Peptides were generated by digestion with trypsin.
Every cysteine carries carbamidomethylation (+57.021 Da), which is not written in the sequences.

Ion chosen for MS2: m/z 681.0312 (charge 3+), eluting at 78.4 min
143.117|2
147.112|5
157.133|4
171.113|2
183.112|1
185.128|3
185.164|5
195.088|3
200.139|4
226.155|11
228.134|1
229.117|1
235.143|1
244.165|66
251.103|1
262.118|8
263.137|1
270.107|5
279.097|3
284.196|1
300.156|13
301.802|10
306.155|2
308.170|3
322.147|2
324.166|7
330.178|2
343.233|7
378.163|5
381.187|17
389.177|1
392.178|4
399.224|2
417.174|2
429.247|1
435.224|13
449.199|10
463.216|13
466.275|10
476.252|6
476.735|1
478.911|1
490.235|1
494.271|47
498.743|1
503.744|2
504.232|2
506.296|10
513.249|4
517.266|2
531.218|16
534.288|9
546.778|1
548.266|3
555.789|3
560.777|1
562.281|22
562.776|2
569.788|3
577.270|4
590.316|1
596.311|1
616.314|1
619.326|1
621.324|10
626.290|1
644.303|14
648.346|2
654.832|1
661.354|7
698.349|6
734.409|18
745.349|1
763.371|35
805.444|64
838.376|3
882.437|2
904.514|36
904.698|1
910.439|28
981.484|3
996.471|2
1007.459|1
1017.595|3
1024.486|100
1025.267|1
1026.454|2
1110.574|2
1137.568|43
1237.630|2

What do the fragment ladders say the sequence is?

The precursor ion at m/z 681.0312 carries charge 3+, so its neutral mass is 2040.072 Da.

For the y series, read from the C-terminus and start from water plus a proton (19.018):
y1 147.112: +128.094 = K
y2 244.165: +97.053 = P
y3 343.233: +99.068 = V
y4 506.296: +163.063 = Y
y5 621.324: +115.028 = D
y6 734.409: +113.085 = L/I
y7 805.444: +71.035 = A
y8 904.514: +99.070 = V
y9 1017.595: +113.081 = L/I
Difference between MH+ and the last y ion: 1023.48 = a gap (residues unknown)

b series, read from the N-terminus, starting from a proton (1.007):
b? 324.166: +323.159 = a gap (residues unknown)
b? 381.187: +57.021 = G
b? 494.271: +113.084 = L/I
b? 648.346: +154.075 = a gap that may be G + P (this step gives no order)
b? 763.371: +115.025 = D
b? 910.439: +147.068 = F
b? 1024.486: +114.047 = N
b? 1137.568: +113.082 = L/I

Together the steps give (323.159 Da)GL(154.075 Da)DFNLVALDYVPK, with each open stretch written as its mass. L stands for leucine or isoleucine, which have the same mass.

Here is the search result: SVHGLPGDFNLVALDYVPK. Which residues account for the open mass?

The gap of 323.159 is SVH, calculated 323.159.
The gap of 154.075 is PG, calculated 154.074.
Total: 2040.068 Da calculated, 2040.072 Da from the precursor.

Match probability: 0.99
Peak annotations:
- 1024.486: b(10)
- 244.165: y(2)
- 805.444: y(7)
- 494.271: b(5)
- 1137.568: b(11)
- 904.514: y(8)
- 763.371: b(8)
- 910.439: b(9)
- 734.409: y(6)
- 381.187: b(4)
- 531.218: internal PGDFN
- 644.303: internal PGDFNL
- 463.216: internal ALDY
- 300.156: internal ALD
- 226.155: y(2)-H2O
- 621.324: y(5)
- 466.275: a(5)
- 506.296: y(4)
- 262.118: internal FN
- 324.166: b(3)
- 343.233: y(3)
- 270.107: internal PGD
- 378.163: internal DYV
- 147.112: y(1)
- 392.178: internal LDY
- 157.133: internal AL-CO
- 200.139: internal NL-CO
- 279.097: internal DY
- 185.128: internal AL
- 308.170: internal HGL
- 195.088: internal HG
- 1017.595: y(9)
- 306.155: b(3)-H2O
- 503.744: b(10)-H2O++
- 143.117: internal GL-CO
- 171.113: internal GL
- 399.224: internal VALD
- 417.174: internal PGDF
- 504.232: b(10)-NH3++
- 648.346: b(7)
- 263.137: internal YV
- 1007.459: b(10)-NH3
- 228.134: internal NL
- 251.103: internal DY-CO
- 284.196: internal LVA
- 235.143: internal YV-CO
- 560.777: b(11)-NH3++
- 229.117: internal LD